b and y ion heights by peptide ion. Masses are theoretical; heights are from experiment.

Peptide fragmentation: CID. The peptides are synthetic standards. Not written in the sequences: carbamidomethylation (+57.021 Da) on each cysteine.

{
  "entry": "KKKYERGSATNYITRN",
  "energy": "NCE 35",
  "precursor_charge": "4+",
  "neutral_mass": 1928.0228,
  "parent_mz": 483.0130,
  "x": [129.102, 145.085, 183.457, 195.608, 226.471, 252.150, 257.197, 289.162, 297.512, 333.682, 339.203, 350.201, 383.884, 385.292, 390.210, 418.218, 421.898, 441.227, 445.764, 461.232, 476.253, 476.746, 489.280, 503.294, 520.262, 524.799, 547.630, 548.355, 558.285, 575.322, 599.664, 600.983, 632.344, 666.357, 677.398, 713.875, 770.418, 780.400, 836.924, 890.521, 1039.517, 1263.680],
  "relInt": [1, 1, 1, 13, 1, 90, 3, 27, 1, 52, 1, 1, 9, 4, 983, 1, 253, 2, 8, 46, 392, 392, 2, 474, 2, 5, 53, 21, 2, 53, 83, 12, 678, 66, 1, 1000, 17, 2, 1, 1, 1, 1],
  "label": ["b2++", "y2++", "b4+++", "y3++", "b5+++", "y4++", "b2", "y2", "b7+++", "y5++", "b5++", "b9+++", "b10+++", "b3", "y3", "y11+++", "b11+++", "y7++", "b7++", "y12+++", "b12+++", "y8++", "b8++", "y4", "y9++", "b9++", "b14+++", "b4", "y14+++", "b10++", "b15+++", "y15+++", "b11++", "y5", "b5", "b12++", "b13++", "y6", "y14++", "b7", "y9", "b11"]
}

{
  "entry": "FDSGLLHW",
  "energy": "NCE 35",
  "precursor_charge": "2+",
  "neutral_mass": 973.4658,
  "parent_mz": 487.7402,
  "x": [205.097, 263.103, 313.176, 342.156, 350.135, 356.692, 385.695, 407.156, 414.206, 455.240, 520.240, 568.324, 625.346, 633.324, 712.378, 770.383, 827.405],
  "relInt": [76, 521, 1, 90, 102, 34, 21, 22, 11, 251, 65, 81, 160, 25, 1000, 114, 96],
  "label": ["y1", "b2", "y5++", "y2", "b3", "y6++", "b7++", "b4", "y7++", "y3", "b5", "y4", "y5", "b6", "y6", "b7", "y7"]
}

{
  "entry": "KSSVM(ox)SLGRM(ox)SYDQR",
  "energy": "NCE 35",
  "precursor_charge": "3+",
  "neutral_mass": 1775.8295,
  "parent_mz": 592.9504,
  "x": [175.119, 216.134, 275.139, 291.138, 303.166, 303.178, 318.655, 334.654, 402.235, 408.171, 418.204, 486.222, 514.733, 549.270, 555.276, 581.268, 614.791, 636.302, 668.300, 688.308, 737.837, 737.842, 749.386, 781.359, 801.866, 806.408, 824.875, 971.436, 1028.458, 1109.544, 1196.576],
  "relInt": [22, 12, 4, 9, 449, 449, 8, 9, 17, 13, 29, 26, 60, 101, 134, 287, 11, 19, 25, 99, 953, 953, 174, 229, 30, 10, 1000, 16, 1, 8, 6],
  "label": ["y1", "b2", "b5++", "y4++", "b3", "y2", "b6++", "y5++", "b4", "y6++", "y3", "y7++", "y8++", "b5", "b10++", "y4", "y10++", "b6", "y5", "y11++", "b13++", "y12++", "b7", "y13++", "b14++", "b8", "y14++", "y7", "y8", "b10", "b11"]
}

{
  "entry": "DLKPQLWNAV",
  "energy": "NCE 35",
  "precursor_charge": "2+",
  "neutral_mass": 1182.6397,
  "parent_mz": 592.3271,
  "x": [189.123, 229.118, 303.166, 348.208, 357.213, 441.248, 454.266, 478.272, 489.246, 498.269, 533.788, 582.325, 602.330, 695.409, 730.388, 827.441, 881.488, 955.536, 995.531, 1066.568, 1068.620],
  "relInt": [25, 44, 135, 1, 148, 19, 12, 49, 155, 141, 1000, 110, 27, 233, 10, 578, 448, 134, 131, 95, 5],
  "label": ["y2", "b2", "y3", "b6++", "b3", "b7++", "b4", "y8++", "y4", "b8++", "b9++", "b5", "y5", "b6", "y6", "y7", "b7", "y8", "b8", "b9", "y9"]
}

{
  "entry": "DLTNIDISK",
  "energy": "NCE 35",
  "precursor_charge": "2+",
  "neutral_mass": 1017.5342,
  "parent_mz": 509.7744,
  "x": [147.113, 229.118, 234.145, 288.174, 330.166, 345.195, 347.229, 395.719, 444.209, 452.261, 462.256, 557.293, 575.340, 672.320, 689.383, 785.404, 790.430, 872.436, 903.515],
  "relInt": [37, 259, 175, 22, 145, 55, 271, 108, 374, 62, 264, 180, 556, 190, 365, 206, 1000, 124, 4],
  "label": ["y1", "b2", "y2", "y5++", "b3", "y6++", "y3", "y7++", "b4", "y8++", "y4", "b5", "y5", "b6", "y6", "b7", "y7", "b8", "y8"]
}

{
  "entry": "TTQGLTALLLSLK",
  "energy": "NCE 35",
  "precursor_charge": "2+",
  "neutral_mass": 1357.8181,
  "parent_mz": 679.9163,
  "x": [203.103, 260.197, 331.161, 347.229, 388.183, 429.787, 460.313, 486.329, 501.267, 573.397, 578.869, 602.314, 629.392, 673.352, 686.481, 757.518, 786.436, 858.566, 899.520, 971.650, 1012.604, 1028.671, 1099.636, 1156.730, 1212.720, 1257.778],
  "relInt": [23, 48, 28, 522, 51, 11, 376, 8, 177, 307, 1000, 88, 64, 10, 247, 424, 101, 909, 186, 156, 289, 603, 44, 241, 13, 5],
  "label": ["b2", "y2", "b3", "y3", "b4", "y8++", "y4", "y9++", "b5", "y5", "y11++", "b6", "y12++", "b7", "y6", "y7", "b8", "y8", "b9", "y9", "b10", "y10", "b11", "y11", "b12", "y12"]
}

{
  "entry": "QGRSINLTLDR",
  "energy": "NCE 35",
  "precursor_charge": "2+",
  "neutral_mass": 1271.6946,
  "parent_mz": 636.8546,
  "x": [186.087, 290.146, 309.184, 342.188, 366.206, 385.219, 403.230, 429.220, 466.264, 492.285, 504.278, 542.305, 544.315, 549.799, 617.362, 656.347, 731.405, 769.432, 844.489, 870.479, 931.521, 983.563, 1087.622, 1098.590, 1144.643],
  "relInt": [14, 18, 5, 56, 9, 26, 53, 12, 91, 36, 273, 61, 119, 29, 205, 48, 142, 162, 117, 188, 189, 122, 4, 1000, 11],
  "label": ["b2", "y2", "y5++", "b3", "y6++", "b7++", "y3", "b4", "y8++", "b9++", "y4", "b5", "y9++", "b10++", "y5", "b6", "y6", "b7", "y7", "b8", "y8", "b9", "y9", "b10", "y10"]
}

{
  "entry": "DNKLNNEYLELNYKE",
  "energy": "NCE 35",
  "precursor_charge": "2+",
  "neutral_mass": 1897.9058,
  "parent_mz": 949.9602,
  "x": [276.155, 358.172, 414.696, 439.219, 471.256, 496.228, 536.271, 552.770, 553.262, 585.299, 617.291, 666.346, 699.342, 714.836, 730.854, 771.378, 795.388, 812.386, 828.385, 835.425, 876.434, 892.447, 908.472, 991.448, 1071.536, 1104.532, 1200.578, 1233.575, 1314.621, 1346.659, 1428.664, 1460.702, 1541.748, 1623.765, 1669.843],
  "relInt": [28, 22, 1, 74, 95, 1, 27, 6, 159, 34, 18, 219, 31, 9, 15, 8, 228, 104, 72, 173, 85, 1000, 179, 58, 214, 79, 85, 140, 103, 137, 208, 77, 142, 94, 1],
  "label": ["y2", "b3", "b7++", "y3", "b4", "b8++", "y8++", "b9++", "y4", "b5", "b10++", "y5", "b6", "y11++", "b12++", "y12++", "y6", "b13++", "b7", "y13++", "b14++", "y14++", "y7", "b8", "y8", "b9", "y9", "b10", "y10", "b11", "y11", "b12", "y12", "b13", "y13"]
}

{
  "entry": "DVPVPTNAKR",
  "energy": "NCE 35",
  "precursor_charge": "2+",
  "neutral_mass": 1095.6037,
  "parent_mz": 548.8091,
  "x": [175.119, 215.103, 295.174, 303.214, 312.155, 343.701, 393.235, 411.224, 441.761, 488.294, 491.296, 508.277, 589.342, 686.394, 785.463, 794.404, 882.516, 922.499],
  "relInt": [7, 17, 1, 1, 32, 105, 4, 38, 1000, 4, 179, 3, 8, 313, 21, 2, 85, 2],
  "label": ["y1", "b2", "y5++", "y2", "b3", "y6++", "y7++", "b4", "y8++", "y4", "y9++", "b5", "y5", "y6", "y7", "b8", "y8", "b9"]
}

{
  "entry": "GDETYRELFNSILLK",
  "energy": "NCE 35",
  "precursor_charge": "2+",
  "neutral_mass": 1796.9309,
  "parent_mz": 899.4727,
  "x": [260.197, 302.098, 373.281, 403.146, 426.180, 474.300, 486.365, 556.256, 566.209, 573.397, 613.278, 616.872, 656.794, 687.440, 698.403, 713.336, 722.310, 748.927, 769.878, 813.448, 826.420, 834.508, 851.353, 947.592, 964.437, 1076.635, 1111.505, 1225.548, 1232.736, 1312.580, 1395.799, 1425.664, 1496.847, 1538.749, 1625.890, 1651.833, 1740.917],
  "relInt": [13, 3, 70, 3, 3, 6, 24, 12, 8, 30, 17, 17, 59, 57, 15, 62, 38, 117, 34, 1000, 20, 58, 42, 35, 97, 32, 82, 62, 12, 63, 11, 176, 2, 199, 4, 125, 1],
  "label": ["y2", "b3", "y3", "b4", "b7++", "y8++", "y4", "b9++", "b5", "y5", "b10++", "y10++", "b11++", "y6", "y11++", "b12++", "b6", "y12++", "b13++", "y13++", "b14++", "y7", "b7", "y8", "b8", "y9", "b9", "b10", "y10", "b11", "y11", "b12", "y12", "b13", "y13", "b14", "y14"]
}

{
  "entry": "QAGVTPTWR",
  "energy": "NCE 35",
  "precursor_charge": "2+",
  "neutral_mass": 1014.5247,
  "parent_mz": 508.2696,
  "x": [175.119, 200.103, 257.124, 280.153, 330.677, 356.193, 361.198, 380.211, 408.722, 444.240, 457.241, 462.246, 554.293, 559.299, 655.341, 660.346, 759.415, 816.436, 841.420, 887.473],
  "relInt": [13, 49, 15, 17, 64, 99, 23, 6, 26, 9, 35, 15, 2, 822, 2, 1000, 26, 180, 6, 13],
  "label": ["y1", "b2", "b3", "y4++", "y5++", "b4", "y2", "y6++", "y7++", "y8++", "b5", "y3", "b6", "y4", "b7", "y5", "y6", "y7", "b8", "y8"]
}

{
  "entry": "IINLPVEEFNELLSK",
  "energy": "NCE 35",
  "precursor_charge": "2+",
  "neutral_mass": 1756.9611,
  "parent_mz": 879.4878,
  "x": [341.218, 347.229, 454.302, 460.313, 490.258, 551.355, 589.356, 604.314, 650.424, 652.840, 703.398, 709.382, 766.404, 779.466, 822.946, 850.467, 908.509, 979.509, 1055.577, 1108.552, 1169.620, 1207.620, 1298.663, 1304.673, 1411.747, 1417.757, 1524.831, 1531.800, 1611.863, 1644.884],
  "relInt": [180, 24, 123, 21, 1, 12, 11, 4, 24, 178, 31, 59, 110, 29, 23, 69, 18, 62, 16, 68, 11, 30, 26, 1000, 32, 53, 33, 57, 7, 1],
  "label": ["b3", "y3", "b4", "y4", "y8++", "b5", "y5", "y10++", "b6", "y11++", "y6", "y12++", "y13++", "b7", "y14++", "y7", "b8", "y8", "b9", "y9", "b10", "y10", "b11", "y11", "b12", "y12", "b13", "y13", "b14", "y14"]
}